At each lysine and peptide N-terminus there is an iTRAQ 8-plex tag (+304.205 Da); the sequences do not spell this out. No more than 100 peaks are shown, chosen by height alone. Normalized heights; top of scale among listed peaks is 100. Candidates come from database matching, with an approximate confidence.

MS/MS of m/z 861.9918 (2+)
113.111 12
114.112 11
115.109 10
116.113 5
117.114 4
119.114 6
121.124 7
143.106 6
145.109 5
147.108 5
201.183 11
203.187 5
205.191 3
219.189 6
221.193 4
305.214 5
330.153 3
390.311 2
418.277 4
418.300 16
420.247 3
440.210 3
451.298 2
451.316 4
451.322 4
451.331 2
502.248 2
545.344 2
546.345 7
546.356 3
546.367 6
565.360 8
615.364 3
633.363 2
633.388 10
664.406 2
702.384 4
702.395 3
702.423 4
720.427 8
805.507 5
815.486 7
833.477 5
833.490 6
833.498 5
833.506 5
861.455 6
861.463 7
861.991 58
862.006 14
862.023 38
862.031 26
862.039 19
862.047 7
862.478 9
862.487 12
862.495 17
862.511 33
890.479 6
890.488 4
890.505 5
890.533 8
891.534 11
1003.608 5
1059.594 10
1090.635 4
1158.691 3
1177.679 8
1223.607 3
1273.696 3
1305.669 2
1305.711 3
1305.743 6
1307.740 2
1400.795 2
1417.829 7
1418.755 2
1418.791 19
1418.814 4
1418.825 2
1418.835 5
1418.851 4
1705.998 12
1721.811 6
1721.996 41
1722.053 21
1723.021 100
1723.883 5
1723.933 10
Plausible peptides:
1) LQSSLPEVNK (0.99)
Mods: only the fixed ones
Chemical formula: C62[13C]14H131N19[15N]2O23
Mass error: -25.9 ppm
Share of listed intensity explained: 32%
Precursor neutral mass: 1721.969 Da
Ions assigned: y1 (451.316), y2 (565.360), y5 (890.533), y6 (1003.608), y7 (1090.635), y8 (1177.679), y9 (1305.743), b1 (418.300), b2 (546.356), b3 (633.388), b4 (720.427), b5 (833.506), b7 (1059.594), b8 (1158.691), b4-H2O (702.395), b5-H2O (815.486), a5 (805.507), precursor (1723.021), tag ion (305.214), reporter ion (113.111), reporter ion (114.112), reporter ion (115.109), reporter ion (116.113), reporter ion (117.114), reporter ion (119.114)

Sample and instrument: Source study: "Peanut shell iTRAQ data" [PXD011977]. The analysed material came from Arachis hypogaea. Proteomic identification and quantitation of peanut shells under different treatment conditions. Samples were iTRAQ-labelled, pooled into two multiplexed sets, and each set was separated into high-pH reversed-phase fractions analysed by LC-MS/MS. Experimental condition: run type: fraction series; material: shell; extract: high-pH reversed-phase peptide fraction; itraq channels: mixed treatment conditions. Proteins were cut into peptides with trypsin. Acquisition instrument: TripleTOF 5600.